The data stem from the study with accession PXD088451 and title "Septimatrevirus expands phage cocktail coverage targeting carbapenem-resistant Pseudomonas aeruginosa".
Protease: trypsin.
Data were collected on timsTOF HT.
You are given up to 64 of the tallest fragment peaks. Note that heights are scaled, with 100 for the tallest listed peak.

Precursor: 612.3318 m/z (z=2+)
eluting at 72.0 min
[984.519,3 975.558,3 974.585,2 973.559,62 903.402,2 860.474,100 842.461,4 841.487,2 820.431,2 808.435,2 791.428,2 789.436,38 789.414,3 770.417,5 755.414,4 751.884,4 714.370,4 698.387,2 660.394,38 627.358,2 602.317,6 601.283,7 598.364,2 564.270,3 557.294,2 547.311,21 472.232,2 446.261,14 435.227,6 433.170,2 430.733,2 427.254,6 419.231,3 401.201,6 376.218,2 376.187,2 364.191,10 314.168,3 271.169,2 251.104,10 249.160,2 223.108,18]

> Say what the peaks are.
446.261 → y(4)
547.311 → y(5) +T
660.394 → y(6) +I
789.436 → y(7) +E
860.474 → y(8) +A
973.559 → y(9) +L
251.104 → b(2) +SY
364.191 → b(3) +L
435.227 → b(4) +A
564.270 → b(5) +E
842.461 → y(8)-H2O
223.108 → a(2)
401.201 → internal-EITG
427.254 → internal-LAEI

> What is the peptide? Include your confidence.
SYLAEITGELK, firm

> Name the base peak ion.
It is y(8) at m/z 860.474: the last 8 residues (AEITGELK), charge 1+.

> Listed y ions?
y4, y5, y6, y7, y8 and y9.

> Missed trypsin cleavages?
None.

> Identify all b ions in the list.
b2, b3, b4 and b5.